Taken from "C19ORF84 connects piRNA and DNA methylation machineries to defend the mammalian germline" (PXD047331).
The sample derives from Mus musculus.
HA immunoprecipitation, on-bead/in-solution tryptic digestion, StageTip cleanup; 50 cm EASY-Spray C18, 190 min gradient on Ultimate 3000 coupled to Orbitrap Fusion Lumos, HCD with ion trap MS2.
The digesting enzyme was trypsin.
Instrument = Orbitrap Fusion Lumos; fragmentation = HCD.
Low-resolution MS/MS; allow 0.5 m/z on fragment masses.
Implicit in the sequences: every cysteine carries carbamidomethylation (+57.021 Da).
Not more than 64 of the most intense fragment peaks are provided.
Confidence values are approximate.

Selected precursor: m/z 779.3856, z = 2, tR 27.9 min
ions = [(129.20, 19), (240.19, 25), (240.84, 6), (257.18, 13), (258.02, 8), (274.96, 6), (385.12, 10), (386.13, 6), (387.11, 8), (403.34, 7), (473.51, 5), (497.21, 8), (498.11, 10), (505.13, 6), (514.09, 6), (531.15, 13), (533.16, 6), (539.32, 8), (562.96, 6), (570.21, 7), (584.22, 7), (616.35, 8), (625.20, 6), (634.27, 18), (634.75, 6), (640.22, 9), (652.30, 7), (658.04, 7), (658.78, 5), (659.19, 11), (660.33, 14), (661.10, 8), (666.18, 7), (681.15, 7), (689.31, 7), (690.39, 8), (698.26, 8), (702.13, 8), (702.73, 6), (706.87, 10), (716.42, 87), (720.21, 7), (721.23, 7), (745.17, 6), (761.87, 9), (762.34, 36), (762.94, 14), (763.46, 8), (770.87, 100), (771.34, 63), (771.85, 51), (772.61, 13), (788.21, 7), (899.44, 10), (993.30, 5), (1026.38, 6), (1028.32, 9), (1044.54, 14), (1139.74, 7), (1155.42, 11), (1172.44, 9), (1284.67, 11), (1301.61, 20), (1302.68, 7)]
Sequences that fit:
* EKEQQQQQQQQK (0.98)
Chemical formula: C62H104N22O25; Calculated monoisotopic mass: 1556.7543 Da; Explained intensity: 23%; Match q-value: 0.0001; Precursor neutral mass: 1556.757 Da
Peak labels: b6 at 771.34 | b2-H2O at 240.19 | y4 at 531.15 | y5 at 659.19 | b9 at 1155.42 | b4-NH3 at 498.11 | y3-H2O at 385.12 | b7 at 899.44 | b4-H2O at 497.21 | b3 at 387.11 | y3 at 403.34 | y2 at 274.96 | b2-NH3 at 240.84 | y8-NH3 at 1026.38 | b5-H2O at 625.20